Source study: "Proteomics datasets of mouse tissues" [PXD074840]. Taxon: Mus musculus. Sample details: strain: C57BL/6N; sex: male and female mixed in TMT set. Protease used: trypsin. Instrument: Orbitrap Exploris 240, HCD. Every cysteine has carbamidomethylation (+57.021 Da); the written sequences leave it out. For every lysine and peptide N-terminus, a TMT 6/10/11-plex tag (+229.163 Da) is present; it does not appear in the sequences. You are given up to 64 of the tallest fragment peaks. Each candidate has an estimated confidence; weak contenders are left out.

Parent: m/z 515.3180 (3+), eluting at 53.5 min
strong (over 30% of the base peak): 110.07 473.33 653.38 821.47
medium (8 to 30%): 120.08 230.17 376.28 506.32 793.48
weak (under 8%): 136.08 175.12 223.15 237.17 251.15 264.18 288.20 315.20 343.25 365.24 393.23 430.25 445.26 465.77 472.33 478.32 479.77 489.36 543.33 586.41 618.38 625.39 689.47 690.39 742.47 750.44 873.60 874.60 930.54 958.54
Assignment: YIFPAHLPK
Confidence in the match: 99%
Modifications: only the fixed ones; Calculated mass: 1542.9328 Da; Intensity explained: 92%; Bond coverage: 8 of 8; Precursor neutral mass: 1542.932 Da; Order not shown by the fragments: none
Peaks accounted for: imm. H (110.07), imm. F (120.08), imm. Y (136.08), HL-CO internal (223.15), intact tag (230.17), y2^2 (237.17), HL internal (251.15), a1 (365.24), y1 (376.28), b1 (393.23), y2 (473.33), a2 (478.32), b6^2 (479.77), b2 (506.32), y3 (586.41), a3 (625.39), b3 (653.38), b4 (750.44), a5 (793.48), b5 (821.47), a6 (930.54), b6 (958.54)